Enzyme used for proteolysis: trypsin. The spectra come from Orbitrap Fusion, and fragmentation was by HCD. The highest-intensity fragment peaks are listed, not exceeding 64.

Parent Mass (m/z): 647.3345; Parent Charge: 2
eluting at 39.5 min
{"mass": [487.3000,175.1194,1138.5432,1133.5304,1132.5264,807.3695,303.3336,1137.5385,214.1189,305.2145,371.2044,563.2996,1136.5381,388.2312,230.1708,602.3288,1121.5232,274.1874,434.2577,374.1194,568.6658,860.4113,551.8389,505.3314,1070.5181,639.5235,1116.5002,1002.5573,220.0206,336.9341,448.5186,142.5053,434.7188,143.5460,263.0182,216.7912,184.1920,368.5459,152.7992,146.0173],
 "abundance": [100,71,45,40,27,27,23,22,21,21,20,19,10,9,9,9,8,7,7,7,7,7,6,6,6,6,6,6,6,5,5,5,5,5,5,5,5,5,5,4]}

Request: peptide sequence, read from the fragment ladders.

With a charge of 2+, the precursor at m/z 647.3345 amounts to 1292.654 Da as a neutral molecule.

The y-ion series, read from the C-terminus, with a start of 19.018 (water plus a proton):
y1 175.1194: +156.1016 = R
y2 274.1874: +99.0680 = V
y3 388.2312: +114.0438 = N
y4 487.3000: +99.0688 = V
y5 602.3288: +115.0288 = D
y7 860.4113: +258.0825 = a gap consistent with E + E
Taking the last y ion from MH+ leaves 433.25 = E with the terminal +304.21

Reading from the N-terminal end, the b series starts at a proton (1.007):
b1 434.2577: +433.2504 = E with the terminal +304.21
b2 563.2996: +129.0419 = E
b4 807.3695: +244.0699 = maybe D + E, or M(+15.99) + P; order not shown

The complement of y 602.3288 lies 129.04 from b 563.2996: E

Spectrum assigned to [TMTpro]-EEEDVNVR (calc. 1292.653 Da).

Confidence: almost certain, 99%
Identified fragments: [(175.1194, "y1+ +R"), (274.1874, "y2+ +V"), (388.2312, "y3+ +N"), (487.3000, "y4+ +V"), (602.3288, "y5+ +D"), (860.4113, "y7+ +EE"), (434.2577, "b1+ +[TMTpro]-E"), (563.2996, "b2+ +E"), (807.3695, "b4+ +ED"), (371.2044, "y3-NH3+"), (214.1189, "int. VN"), (374.1194, "int. EED"), (305.2145, "intact tag")]